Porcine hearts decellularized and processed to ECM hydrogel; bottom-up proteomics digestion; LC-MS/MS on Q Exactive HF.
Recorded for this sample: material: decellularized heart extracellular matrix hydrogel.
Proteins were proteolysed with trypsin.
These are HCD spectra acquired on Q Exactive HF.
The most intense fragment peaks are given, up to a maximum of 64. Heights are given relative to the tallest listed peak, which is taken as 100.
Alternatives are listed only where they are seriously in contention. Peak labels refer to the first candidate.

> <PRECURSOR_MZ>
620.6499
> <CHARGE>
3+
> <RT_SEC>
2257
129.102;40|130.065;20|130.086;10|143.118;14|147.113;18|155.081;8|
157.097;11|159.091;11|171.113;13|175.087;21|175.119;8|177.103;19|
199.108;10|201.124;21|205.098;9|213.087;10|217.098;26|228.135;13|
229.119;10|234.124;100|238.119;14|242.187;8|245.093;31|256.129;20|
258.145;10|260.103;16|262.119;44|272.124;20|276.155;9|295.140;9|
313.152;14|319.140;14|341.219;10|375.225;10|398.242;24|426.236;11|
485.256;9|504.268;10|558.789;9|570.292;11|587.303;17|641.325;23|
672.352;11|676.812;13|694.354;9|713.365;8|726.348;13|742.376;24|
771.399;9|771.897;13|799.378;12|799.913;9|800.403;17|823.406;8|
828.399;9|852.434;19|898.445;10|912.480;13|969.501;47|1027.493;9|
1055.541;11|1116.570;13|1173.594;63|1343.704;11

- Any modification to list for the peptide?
  Yes, the peptide carries deamidation on Q15.

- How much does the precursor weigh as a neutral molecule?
  The m/z less the proton mass (1.00728), all multiplied by 3, is 1858.928 Da.

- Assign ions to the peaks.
  147.113 = y1 +K; 276.155 = y2 +E; 375.225 = y3 +V; 504.268 = y4 +Q(+0.98); 641.325 = y5 +H; 742.376 = y6 +T; 912.480 = y8 +GL; 969.501 = y9 +G; 485.256 = y9^2; 1116.570 = y10 +F; 558.789 = y10^2; 1173.594 = y11 +G; 587.303 = y11^2; 1343.704 = y13 +GI; 672.352 = y13^2; 771.399 = y15^2 +PT; 799.913 = y16^2 +G; 262.119 = b2 +NF; 319.140 = b3 +G; 129.102 = y1-H2O; 130.086 = y1-NH3; 258.145 = y2-H2O; 245.093 = b2-NH3; 234.124 = a2; 143.118 = internal GI-CO; 155.081 = internal GP; 171.113 = internal GI; 177.103 = internal FG-CO; 199.108 = internal PT; 201.124 = internal Q(+0.98)V-CO; 205.098 = internal FG; 228.135 = internal GIG; 229.119 = internal Q(+0.98)V; 238.119 = internal GPT-H2O; 256.129 = internal GPT; 313.152 = internal GPTG; 426.236 = internal PTGIG; 771.897 = y15^2 M+1

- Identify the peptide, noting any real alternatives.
  NFGPTGIGFGGLTHQ(+0.98)VEK
Assignment confidence: very strong, 99%
Also possible: none close